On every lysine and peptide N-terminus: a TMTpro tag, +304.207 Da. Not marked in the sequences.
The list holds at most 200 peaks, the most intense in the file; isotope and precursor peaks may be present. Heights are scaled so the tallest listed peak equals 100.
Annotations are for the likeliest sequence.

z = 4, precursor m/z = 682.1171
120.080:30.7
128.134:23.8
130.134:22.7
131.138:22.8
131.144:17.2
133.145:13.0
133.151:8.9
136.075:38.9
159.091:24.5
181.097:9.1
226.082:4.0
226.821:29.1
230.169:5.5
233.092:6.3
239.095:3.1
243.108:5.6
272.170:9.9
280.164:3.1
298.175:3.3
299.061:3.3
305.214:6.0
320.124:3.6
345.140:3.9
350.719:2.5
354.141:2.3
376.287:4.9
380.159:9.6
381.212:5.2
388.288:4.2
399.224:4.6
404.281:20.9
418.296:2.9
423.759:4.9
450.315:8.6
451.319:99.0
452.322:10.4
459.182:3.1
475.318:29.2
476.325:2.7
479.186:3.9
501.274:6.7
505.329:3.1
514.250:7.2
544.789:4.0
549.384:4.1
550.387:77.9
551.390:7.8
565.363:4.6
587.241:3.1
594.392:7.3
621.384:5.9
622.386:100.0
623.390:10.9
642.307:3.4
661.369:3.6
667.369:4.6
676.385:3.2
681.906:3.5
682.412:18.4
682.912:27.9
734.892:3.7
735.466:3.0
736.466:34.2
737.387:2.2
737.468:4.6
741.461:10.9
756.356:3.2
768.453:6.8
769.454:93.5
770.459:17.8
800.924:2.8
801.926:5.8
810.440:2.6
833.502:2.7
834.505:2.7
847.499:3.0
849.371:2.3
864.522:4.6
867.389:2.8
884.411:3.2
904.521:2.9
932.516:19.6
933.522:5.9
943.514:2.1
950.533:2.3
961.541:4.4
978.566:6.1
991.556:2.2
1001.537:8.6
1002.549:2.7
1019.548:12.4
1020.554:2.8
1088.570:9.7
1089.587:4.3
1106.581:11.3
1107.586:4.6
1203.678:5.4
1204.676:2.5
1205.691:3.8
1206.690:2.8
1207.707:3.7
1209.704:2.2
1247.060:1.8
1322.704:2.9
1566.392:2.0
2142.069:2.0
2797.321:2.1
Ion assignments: 120.080 imm(F), 128.134 reporter ion, 130.134 reporter ion, 131.138 reporter ion, 131.144 reporter ion, 133.145 reporter ion, 133.151 reporter ion, 136.075 imm(Y), 159.091 imm(W), 243.108 int(QN), 280.164 int(PTV-H2O), 298.175 int(PTV), 305.214 whole tag, 345.140 int(TDQ), 376.287 a1, 399.224 int(PTVT), 404.281 b1, 451.319 y1, 452.322 y1 13C, 459.182 int(TDQN), 475.318 b2, 476.325 b2 13C, 514.250 int(PTVTD), 550.387 y2, 551.390 y2 13C, 594.392 a3, 622.386 b3, 623.390 b3 13C, 642.307 int(PTVTDQ), 736.466 y3, 737.468 y3 13C, 741.461 a4, 769.454 b4, 770.459 b4 13C, 801.926 y11-NH3 2+, 810.440 y11 2+, 847.499 y4-NH3, 864.522 y4, 904.521 a5, 932.516 b5, 933.522 b5 13C, 961.541 y5-NH3, 978.566 y5, 991.556 a6, 1001.537 b6-H2O, 1019.548 b6, 1020.554 b6 13C, 1088.570 b7-H2O, 1106.581 b7, 1107.586 b7 13C, 1322.704 y8
Candidates: {"VAFFYSSPTVTDQNQWVK": "secure, 99%"}
Mods: only the fixed ones; Formula: C115[13C]14H191N25[15N]4O35; Calculated monoisotopic mass: 2724.4408 Da; Intensity explained: 76%; Cleavages seen: 13 of 17; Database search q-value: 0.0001; Neutral mass: 2724.439 Da; Order not fixed by the main ion series: P8-V10, T11-Q13

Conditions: Cleavage enzyme: trypsin. MS instrument: Orbitrap Fusion Lumos.